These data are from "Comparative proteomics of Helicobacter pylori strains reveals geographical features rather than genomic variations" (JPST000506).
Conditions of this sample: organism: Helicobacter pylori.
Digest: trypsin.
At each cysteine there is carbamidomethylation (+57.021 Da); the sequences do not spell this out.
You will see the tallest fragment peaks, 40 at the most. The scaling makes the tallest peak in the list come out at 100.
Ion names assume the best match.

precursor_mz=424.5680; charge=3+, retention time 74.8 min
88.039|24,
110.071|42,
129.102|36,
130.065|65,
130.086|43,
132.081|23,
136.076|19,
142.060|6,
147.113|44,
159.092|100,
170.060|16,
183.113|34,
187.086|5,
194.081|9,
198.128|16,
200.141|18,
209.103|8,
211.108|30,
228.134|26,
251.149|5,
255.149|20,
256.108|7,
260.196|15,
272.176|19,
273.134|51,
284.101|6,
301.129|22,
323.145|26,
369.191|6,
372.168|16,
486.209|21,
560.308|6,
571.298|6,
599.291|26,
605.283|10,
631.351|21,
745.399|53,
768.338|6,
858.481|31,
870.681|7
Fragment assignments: 110.071 [imm(H)] | 129.102 [y1-H2O+] | 130.086 [y1-NH3+] | 136.076 [imm(Y)] | 147.113 [y1+] | 159.092 [imm(W)] | 200.141 [a2+] | 209.103 [int AH] | 211.108 [b2-NH3+] | 228.134 [b2+] | 260.196 [y2+] | 273.134 [int NW-CO] | 301.129 [int NW] | 323.145 [int NAH] | 372.168 [int AHY] | 486.209 [int NAHY] | 631.351 [y5+] | 745.399 [y6+] | 858.481 [y7+]
Rank 1: LNWLNAHYLK (prob. 0.50) / LNWINAHYLK (prob. 0.50)
These differ only by I and L, which have the same mass.
Precursor neutral mass: 1270.682 Da